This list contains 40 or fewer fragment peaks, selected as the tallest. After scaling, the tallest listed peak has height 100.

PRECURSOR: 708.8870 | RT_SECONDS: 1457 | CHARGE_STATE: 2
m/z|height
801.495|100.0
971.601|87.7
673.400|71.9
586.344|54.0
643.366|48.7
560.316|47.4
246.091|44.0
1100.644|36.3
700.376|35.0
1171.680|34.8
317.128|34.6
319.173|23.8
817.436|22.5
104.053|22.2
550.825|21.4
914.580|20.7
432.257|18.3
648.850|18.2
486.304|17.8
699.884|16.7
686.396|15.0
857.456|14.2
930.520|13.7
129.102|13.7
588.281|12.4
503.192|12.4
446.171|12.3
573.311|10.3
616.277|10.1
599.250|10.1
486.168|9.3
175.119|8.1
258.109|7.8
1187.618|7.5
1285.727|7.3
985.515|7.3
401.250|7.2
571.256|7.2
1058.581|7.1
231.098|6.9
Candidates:
- MNAEGIKIQISGR, probability 99%
Mods: none; Calculated mass: 1415.7555 Da; Bonds covered: 11 of 12; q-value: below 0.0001; Protein: Small ribosomal subunit protein uS3 (rpsC, F0REZ8); Species: Cellulophaga lytica; Measured neutral mass: 1415.759 Da; Order not fixed by the main ion series: S11-G12
Peaks accounted for: 104.053 (imm. M), 175.119 (y1), 246.091 (b2), 258.109 (AEG internal), 317.128 (b3), 319.173 (y3), 401.250 (y7^2+), 432.257 (y4), 446.171 (b4), 486.168 (b5-NH3), 486.304 (y9^2+), 503.192 (b5), 550.825 (y10^2+), 560.316 (y5), 586.344 (y11^2+), 588.281 (a6), 599.250 (b6-NH3), 616.277 (b6), 643.366 (y12^2+), 673.400 (y6), 699.884 (precursor-H2O^2+), 700.376 (precursor-NH3^2+), 801.495 (y7), 857.456 (b8), 914.580 (y8), 971.601 (y9), 985.515 (b9), 1100.644 (y10), 1171.680 (y11), 1285.727 (y12)

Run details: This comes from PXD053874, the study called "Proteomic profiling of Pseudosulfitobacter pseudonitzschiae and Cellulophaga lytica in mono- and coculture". Organisms in this study: Cellulophaga lytica and Pseudosulfitobacter pseudonitzschiae. Conditions of this sample: material: cells from agar colonies; medium: RMAR agar (1.2% agar). Digested with trypsin. Spectra were acquired by HCD fragmentation; the instrument was Orbitrap Exploris 480.